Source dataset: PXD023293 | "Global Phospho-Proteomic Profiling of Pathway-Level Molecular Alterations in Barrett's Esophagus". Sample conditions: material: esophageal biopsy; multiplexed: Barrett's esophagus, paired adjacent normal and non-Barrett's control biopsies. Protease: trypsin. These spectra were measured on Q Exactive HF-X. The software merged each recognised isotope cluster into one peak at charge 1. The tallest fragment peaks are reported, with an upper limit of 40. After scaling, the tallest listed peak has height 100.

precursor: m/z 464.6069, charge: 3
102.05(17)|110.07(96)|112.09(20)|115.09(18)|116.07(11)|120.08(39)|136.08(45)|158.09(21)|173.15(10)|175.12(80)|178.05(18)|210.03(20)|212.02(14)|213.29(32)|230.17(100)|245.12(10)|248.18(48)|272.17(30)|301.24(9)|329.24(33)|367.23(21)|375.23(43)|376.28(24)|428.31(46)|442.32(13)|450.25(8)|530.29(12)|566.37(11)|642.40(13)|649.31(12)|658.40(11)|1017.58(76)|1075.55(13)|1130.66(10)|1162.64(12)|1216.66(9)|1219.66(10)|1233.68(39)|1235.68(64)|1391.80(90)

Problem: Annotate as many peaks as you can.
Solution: 175.12 [y1]; 375.23 [y3]; 1017.58 [b4]; 1130.66 [b5]; 158.09 [y1-NH3]; 245.12 [y2-NH3]; 1391.80 [prec]; 102.05 [immonium E]; 112.09 [immonium R-NH3]; 230.17 [intact tag]

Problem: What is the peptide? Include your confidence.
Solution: (tmt)-WK(tmt)EDLSR
Assignment confidence: very likely

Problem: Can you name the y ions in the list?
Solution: y1 and y3.

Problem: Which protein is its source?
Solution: Ribosome biogenesis protein BMS1 homolog (BMS1, Q14692), residues 667 to 673.

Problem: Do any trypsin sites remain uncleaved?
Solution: Missed after K2; count 1.

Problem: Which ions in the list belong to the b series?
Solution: b4 and b5.